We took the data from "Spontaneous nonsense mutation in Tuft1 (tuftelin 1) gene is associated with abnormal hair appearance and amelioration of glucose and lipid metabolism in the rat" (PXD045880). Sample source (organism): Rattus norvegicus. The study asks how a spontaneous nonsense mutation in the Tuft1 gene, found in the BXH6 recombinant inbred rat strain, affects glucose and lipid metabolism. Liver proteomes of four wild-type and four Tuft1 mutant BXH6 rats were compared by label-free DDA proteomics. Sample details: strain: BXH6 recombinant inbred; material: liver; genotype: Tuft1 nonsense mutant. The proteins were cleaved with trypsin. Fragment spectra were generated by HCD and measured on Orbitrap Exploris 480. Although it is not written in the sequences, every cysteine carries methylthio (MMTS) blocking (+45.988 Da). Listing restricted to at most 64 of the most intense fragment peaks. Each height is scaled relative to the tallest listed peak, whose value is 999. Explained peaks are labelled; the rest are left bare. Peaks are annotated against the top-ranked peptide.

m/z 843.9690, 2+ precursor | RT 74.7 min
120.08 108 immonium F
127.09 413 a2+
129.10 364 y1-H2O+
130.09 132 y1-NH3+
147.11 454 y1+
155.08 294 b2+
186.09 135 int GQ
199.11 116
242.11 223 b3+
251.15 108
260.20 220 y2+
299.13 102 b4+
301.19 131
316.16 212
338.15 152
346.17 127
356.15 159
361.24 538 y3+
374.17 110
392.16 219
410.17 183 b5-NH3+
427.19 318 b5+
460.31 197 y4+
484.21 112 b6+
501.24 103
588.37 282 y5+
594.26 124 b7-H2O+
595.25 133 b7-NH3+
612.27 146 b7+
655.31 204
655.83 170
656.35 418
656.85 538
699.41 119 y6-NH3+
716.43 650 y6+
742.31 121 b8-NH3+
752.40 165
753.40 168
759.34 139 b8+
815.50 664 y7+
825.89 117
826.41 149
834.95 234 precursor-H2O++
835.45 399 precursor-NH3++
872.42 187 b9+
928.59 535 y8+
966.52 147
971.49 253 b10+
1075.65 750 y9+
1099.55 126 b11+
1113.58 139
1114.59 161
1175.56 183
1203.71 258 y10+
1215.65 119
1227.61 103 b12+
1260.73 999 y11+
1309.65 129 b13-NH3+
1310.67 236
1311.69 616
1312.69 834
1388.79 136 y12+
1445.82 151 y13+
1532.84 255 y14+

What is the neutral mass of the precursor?
Neutral mass: 1685.923 Da; formula: (m/z − 1.00728) × 2.

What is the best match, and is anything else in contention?
GPSGQGQFLVQQVTLK
Estimated confidence: confident
Also possible: none in contention

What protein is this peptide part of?
Mannosyl-oligosaccharide glucosidase (Mogs, O88941), residues 309 to 324.